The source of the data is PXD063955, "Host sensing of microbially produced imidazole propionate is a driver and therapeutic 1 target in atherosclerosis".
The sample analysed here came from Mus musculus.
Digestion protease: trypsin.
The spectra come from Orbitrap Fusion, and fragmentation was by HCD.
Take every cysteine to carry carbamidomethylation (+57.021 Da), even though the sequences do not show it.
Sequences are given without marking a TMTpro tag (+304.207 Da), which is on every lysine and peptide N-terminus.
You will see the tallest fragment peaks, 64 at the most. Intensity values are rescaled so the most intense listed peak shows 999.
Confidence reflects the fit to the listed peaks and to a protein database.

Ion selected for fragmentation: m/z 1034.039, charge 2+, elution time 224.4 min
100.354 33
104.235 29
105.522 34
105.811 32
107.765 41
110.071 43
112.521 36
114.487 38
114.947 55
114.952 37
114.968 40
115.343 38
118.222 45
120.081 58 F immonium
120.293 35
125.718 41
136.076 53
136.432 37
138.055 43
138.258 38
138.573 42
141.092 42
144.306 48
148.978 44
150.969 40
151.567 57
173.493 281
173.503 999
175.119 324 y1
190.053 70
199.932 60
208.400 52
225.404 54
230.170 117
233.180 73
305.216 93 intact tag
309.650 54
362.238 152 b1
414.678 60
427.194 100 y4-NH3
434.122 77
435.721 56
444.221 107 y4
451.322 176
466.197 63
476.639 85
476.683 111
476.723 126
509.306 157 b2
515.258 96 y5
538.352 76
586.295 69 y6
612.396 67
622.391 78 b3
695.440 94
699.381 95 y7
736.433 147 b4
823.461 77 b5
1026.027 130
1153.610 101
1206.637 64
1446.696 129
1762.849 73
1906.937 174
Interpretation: GFLNSSELSELAAGPDR, 99%
Modified residues: only the fixed ones | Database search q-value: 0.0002 | From protein: Elongation factor Ts, mitochondrial (Tsfm, Q9CZR8) | Position in protein: 161-177 | Organism: Mus musculus | Precursor neutral mass: 2066.063 Da | Residues whose order the peaks leave open: S6-E10, G14-D16